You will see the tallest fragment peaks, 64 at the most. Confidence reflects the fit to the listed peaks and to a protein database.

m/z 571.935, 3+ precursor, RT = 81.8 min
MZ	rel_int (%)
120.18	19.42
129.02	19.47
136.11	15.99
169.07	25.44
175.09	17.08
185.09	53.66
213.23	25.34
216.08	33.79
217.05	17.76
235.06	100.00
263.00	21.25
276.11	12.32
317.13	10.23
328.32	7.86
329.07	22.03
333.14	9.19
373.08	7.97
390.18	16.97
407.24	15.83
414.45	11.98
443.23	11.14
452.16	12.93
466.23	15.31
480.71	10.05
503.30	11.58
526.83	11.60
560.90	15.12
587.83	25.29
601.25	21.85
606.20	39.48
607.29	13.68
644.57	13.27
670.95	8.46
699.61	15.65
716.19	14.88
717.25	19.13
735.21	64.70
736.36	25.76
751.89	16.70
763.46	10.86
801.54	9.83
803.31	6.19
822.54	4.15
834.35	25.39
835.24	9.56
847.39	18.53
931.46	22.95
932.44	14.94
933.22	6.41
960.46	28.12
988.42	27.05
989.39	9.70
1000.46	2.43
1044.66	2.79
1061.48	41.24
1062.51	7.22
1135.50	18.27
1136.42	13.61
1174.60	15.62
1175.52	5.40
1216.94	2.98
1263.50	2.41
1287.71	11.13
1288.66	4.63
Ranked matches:
1. DFSTQFGPVECLNTR [0.99]
Modified residues: none
Chemical formula: C74H112N20O25S
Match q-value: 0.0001
Species: Xenopus laevis
Annotation: 175.09 y1 | 235.06 a2 | 263.00 b2 | 276.11 y2 | 373.08 y3-NH3 | 390.18 y3 | 466.23 y8^2 | 503.30 y4 | 606.20 y5 | 607.29 y5 13C | 717.25 y6-H2O or y13-H2O^2 | 735.21 y6 | 736.36 y6 13C | 834.35 y7 | 835.24 y7 13C | 931.46 y8 | 932.44 y8 13C | 988.42 y9 | 989.39 y9 13C | 1135.50 y10 | 1136.42 y10 13C | 1263.50 y11

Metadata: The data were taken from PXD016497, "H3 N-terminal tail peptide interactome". organism=Xenopus laevis. The study asks why the histone variant H3.3, and in particular its serine 31, is required for Xenopus gastrulation. Biotinylated H3.3 N-terminal tail peptides (wild type, S31A, phospho-mimic S31D) were used as baits in pull-downs from interphase or mitotic Xenopus egg extracts to identify proteins attracted or repelled by the S31 change. Sample details: material: egg extract; extract: biotinylated H3.3 N-terminal tail peptide pull-down, streptavidin beads. Peptides were generated by digestion with trypsin. Note that the data were acquired on Orbitrap Fusion with HCD fragmentation. Fragment tolerance: 0.5 m/z.